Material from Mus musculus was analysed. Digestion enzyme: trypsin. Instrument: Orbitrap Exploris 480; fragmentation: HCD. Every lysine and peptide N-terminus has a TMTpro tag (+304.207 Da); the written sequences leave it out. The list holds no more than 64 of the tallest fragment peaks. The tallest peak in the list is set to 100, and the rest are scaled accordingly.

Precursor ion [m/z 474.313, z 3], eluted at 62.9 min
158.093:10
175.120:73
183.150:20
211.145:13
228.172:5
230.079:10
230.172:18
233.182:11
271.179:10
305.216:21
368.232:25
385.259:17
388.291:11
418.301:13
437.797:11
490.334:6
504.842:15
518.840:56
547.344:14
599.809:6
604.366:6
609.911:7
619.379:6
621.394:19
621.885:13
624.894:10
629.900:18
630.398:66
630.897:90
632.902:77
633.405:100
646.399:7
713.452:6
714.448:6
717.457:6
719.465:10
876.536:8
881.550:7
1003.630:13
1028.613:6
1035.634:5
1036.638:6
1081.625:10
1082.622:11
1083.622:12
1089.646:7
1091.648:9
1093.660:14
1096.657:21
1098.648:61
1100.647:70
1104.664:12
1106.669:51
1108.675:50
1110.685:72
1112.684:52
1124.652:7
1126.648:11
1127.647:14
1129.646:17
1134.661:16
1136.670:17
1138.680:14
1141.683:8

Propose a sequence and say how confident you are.
* LEGKPLR	98%

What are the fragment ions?
158.093 y1-NH3, 175.120 y1, 271.179 y2-NH3, 305.216 whole tag, 368.232 y3-NH3, 385.259 y3, 418.301 b1, 437.797 y5++, 518.840 b4++, 547.344 b2, 604.366 b3, 1003.630 y6

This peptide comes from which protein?
Mitochondrial uncoupling protein 4 (Slc25a27, Q9D6D0), residues 162 to 168.